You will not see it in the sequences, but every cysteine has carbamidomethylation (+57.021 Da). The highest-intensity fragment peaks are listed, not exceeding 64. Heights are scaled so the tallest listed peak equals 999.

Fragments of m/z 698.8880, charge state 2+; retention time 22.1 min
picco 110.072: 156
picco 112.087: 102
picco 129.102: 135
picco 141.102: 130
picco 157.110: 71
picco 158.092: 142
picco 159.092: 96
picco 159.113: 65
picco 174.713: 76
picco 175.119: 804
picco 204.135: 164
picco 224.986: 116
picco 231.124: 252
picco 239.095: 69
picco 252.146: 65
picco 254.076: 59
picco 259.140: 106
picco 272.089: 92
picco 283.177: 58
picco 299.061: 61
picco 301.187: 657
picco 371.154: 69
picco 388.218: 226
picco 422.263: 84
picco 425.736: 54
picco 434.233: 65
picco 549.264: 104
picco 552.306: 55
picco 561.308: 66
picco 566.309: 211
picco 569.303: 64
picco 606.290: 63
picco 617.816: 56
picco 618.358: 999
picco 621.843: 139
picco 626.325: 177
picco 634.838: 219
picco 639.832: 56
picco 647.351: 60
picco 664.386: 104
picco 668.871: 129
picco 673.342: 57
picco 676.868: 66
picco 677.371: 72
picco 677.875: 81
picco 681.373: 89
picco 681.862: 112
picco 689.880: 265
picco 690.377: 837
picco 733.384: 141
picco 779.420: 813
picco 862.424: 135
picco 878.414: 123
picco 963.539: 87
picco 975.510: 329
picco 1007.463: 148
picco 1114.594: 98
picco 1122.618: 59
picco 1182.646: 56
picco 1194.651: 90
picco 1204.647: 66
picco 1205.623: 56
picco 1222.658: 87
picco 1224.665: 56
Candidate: KHRLEDAISATR (99%)
Mods: none | Formula: C58H101N21O19 | Precursor mass error: +2.3 ppm | Explained intensity: 62% | Precursor neutral mass: 1395.761 Da | Stretches of unproven order: S9-A10
Ion assignments:
110.072,immonium H
112.087,immonium R-NH3
157.110,y1-H2O
158.092,y1-NH3
175.119,y1
259.140,y2-NH3
422.263,b3
425.736,b7 2+
434.233,y4
552.306,b10-H2O 2+
561.308,b10 2+
566.309,y10 2+
618.358,y6
626.325,y11-NH3 2+
634.838,y11 2+
664.386,b5
689.880,p-H2O 2+
690.377,p-NH3 2+
733.384,y7
779.420,b6
862.424,y8
963.539,b8
975.510,y9
1114.594,y10-NH3
1194.651,a11
1204.647,b11-H2O
1205.623,b11-NH3
1222.658,b11

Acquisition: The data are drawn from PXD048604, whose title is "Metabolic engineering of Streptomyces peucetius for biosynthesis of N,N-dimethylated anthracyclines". Organism: Streptomyces peucetius subsp. caesius. The peptides result from digestion with trypsin. Mass spectrometer: Q Exactive HF. Fragmentation method: HCD.